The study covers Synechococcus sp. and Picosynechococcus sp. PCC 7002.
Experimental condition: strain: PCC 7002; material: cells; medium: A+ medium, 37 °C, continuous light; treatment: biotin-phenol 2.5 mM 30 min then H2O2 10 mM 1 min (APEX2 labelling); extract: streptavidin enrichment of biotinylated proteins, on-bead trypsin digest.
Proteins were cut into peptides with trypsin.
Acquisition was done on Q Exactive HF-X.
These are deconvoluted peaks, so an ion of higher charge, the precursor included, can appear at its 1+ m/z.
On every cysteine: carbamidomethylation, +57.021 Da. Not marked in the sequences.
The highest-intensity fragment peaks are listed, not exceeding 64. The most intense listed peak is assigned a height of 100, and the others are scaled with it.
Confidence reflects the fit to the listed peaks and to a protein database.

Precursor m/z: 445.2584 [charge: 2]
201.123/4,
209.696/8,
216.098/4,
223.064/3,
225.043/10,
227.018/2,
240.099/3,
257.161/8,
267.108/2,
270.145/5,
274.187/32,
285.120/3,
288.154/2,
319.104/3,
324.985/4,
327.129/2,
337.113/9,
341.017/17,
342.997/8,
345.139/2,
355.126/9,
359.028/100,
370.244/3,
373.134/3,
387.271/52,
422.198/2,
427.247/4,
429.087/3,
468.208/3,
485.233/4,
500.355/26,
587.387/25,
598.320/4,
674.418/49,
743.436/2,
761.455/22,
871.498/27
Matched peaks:
y2 274.187
y3 387.271
y4 500.355
y5 587.387
y6 674.418
y7 761.455
b2 216.098
y2-NH3 257.161
y3-NH3 370.244
y7-H2O 743.436
b3-H2O 285.120
b4-NH3 373.134
b5-H2O 485.233
b6-H2O 598.320
internal SL 201.123
internal SSL-H2O 270.145
internal SSL 288.154
Possible sequences:
1. QSSSLIVR (very strong)
Elemental formula: C37H68N12O13
Calculated monoisotopic mass: 888.5029 Da
Matched intensity: 53%
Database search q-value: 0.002
From protein: Large ribosomal subunit protein uL2 (rplB, B1XJT6)
Position in protein: 265-272
Order not fixed by the main ion series: V7-R8